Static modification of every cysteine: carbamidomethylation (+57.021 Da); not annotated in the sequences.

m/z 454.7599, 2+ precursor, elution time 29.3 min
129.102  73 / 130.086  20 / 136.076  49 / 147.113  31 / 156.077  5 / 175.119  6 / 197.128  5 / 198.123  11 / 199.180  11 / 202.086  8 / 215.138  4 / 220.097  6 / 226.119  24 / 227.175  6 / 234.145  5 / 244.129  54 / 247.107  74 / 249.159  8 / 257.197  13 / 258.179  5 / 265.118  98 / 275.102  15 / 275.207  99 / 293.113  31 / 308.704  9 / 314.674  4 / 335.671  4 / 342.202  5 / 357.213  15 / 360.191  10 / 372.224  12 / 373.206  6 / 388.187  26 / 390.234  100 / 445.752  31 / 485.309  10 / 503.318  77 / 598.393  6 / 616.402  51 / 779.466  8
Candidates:
1. EYLKLDK | 98%
PTMs: none | Molecular formula: C42H69N9O13 | Precursor error: +4.1 ppm | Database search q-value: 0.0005 | Protein: CCR4-NOT transcription complex subunit 1 (CNOT1, A5YKK6) | Protein positions: 593-599 | Organism: Homo sapiens | Residues the ladder does not order: K4-D6
Fragment matches:
129.102  73 y1-H2O / 130.086  20 y1-NH3 / 136.076  49 imm(Y) / 147.113  31 y1 / 156.077  5 n/a / 175.119  6 n/a / 197.128  5 n/a / 198.123  11 n/a / 199.180  11 n/a / 202.086  8 n/a / 215.138  4 n/a / 220.097  6 n/a / 226.119  24 n/a / 227.175  6 n/a / 234.145  5 n/a / 244.129  54 y2-H2O / 247.107  74 n/a / 249.159  8 n/a / 257.197  13 n/a / 258.179  5 n/a / 265.118  98 a2 / 275.102  15 b2-H2O / 275.207  99 n/a / 293.113  31 b2 / 308.704  9 y5 2+ / 314.674  4 n/a / 335.671  4 n/a / 342.202  5 n/a / 357.213  15 y3-H2O / 360.191  10 n/a / 372.224  12 n/a / 373.206  6 n/a / 388.187  26 b3-H2O / 390.234  100 y6 2+ / 445.752  31 prec-H2O 2+ / 485.309  10 y4-H2O / 503.318  77 y4 / 598.393  6 y5-H2O / 616.402  51 y5 / 779.466  8 y6

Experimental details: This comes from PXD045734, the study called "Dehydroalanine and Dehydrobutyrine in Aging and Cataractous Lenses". Material from Homo sapiens was analysed. Sample conditions: material: lens fiber cells; extract: urea-insoluble fraction; lens region: outer nucleus. The sample was digested using trypsin. Mass spectrometer Q Exactive, fragmentation HCD.